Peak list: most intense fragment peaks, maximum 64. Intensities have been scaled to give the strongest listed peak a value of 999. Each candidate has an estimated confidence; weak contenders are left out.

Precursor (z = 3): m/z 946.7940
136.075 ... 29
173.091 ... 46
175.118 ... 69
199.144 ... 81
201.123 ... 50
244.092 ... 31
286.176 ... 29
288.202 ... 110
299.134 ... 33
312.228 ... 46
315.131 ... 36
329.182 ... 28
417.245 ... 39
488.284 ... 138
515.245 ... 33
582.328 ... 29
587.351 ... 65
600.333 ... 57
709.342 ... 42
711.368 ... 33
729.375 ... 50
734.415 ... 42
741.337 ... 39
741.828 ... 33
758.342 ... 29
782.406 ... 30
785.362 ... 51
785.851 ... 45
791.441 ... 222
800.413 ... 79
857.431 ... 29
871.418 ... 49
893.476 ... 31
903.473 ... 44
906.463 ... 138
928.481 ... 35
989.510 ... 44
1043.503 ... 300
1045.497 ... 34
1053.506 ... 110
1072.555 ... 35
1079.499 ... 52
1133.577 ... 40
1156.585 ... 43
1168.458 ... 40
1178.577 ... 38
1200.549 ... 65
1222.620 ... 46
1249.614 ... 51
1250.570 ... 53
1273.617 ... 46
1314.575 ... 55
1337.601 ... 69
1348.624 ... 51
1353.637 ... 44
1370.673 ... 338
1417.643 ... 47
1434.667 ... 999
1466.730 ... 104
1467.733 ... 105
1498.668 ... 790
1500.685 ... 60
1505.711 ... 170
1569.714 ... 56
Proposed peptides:
1. TAISQVEAGADIIAPSNM(+15.99)M(+15.99)DGFVAEIR, 99%
Modifications: oxidation on M18 and oxidation on M19
Matched intensity: 71%
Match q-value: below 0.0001
Order taken from the database: T1-A2, S4-V6, P15-S16
Interpreted peaks:
136.075 ... 29 unknown
173.091 ... 46 b2
175.118 ... 69 y1
199.144 ... 81 unknown
201.123 ... 50 internal-IS
244.092 ... 31 internal-GAD
286.176 ... 29 b3
288.202 ... 110 y2
299.134 ... 33 internal-PSN
312.228 ... 46 unknown
315.131 ... 36 internal-AGAD
329.182 ... 28 internal-ISQ
417.245 ... 39 y3
488.284 ... 138 y4
515.245 ... 33 unknown
582.328 ... 29 b6-H2O
587.351 ... 65 y5
600.333 ... 57 b6
709.342 ... 42 unknown
711.368 ... 33 b7-H2O
729.375 ... 50 b7
734.415 ... 42 y6
741.337 ... 39 y13-NH3++
741.828 ... 33 unknown
758.342 ... 29 unknown
782.406 ... 30 b8-H2O
785.362 ... 51 y14++
785.851 ... 45 unknown
791.441 ... 222 y7
800.413 ... 79 b8
857.431 ... 29 b9
871.418 ... 49 unknown
893.476 ... 31 unknown
903.473 ... 44 unknown
906.463 ... 138 y8
928.481 ... 35 b10
989.510 ... 44 y9-CH4SO
1043.503 ... 300 b11
1045.497 ... 34 unknown
1053.506 ... 110 y9
1072.555 ... 35 unknown
1079.499 ... 52 unknown
1133.577 ... 40 unknown
1156.585 ... 43 b12
1168.458 ... 40 unknown
1178.577 ... 38 unknown
1200.549 ... 65 y10
1222.620 ... 46 unknown
1249.614 ... 51 unknown
1250.570 ... 53 unknown
1273.617 ... 46 unknown
1314.575 ... 55 y11
1337.601 ... 69 unknown
1348.624 ... 51 unknown
1353.637 ... 44 unknown
1370.673 ... 338 unknown
1417.643 ... 47 unknown
1434.667 ... 999 y13-CH4SO
1466.730 ... 104 unknown
1467.733 ... 105 unknown
1498.668 ... 790 y13
1500.685 ... 60 unknown
1505.711 ... 170 y14-CH4SO
1569.714 ... 56 y14

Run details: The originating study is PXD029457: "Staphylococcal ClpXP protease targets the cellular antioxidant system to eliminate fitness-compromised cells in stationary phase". The sample was sourced from Staphylococcus aureus. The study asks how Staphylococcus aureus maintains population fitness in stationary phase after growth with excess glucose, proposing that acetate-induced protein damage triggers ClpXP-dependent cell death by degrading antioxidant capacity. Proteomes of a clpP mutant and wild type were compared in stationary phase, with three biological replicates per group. Enzymatic digestion was performed using trypsin. Acquisition was done on Orbitrap Fusion Lumos.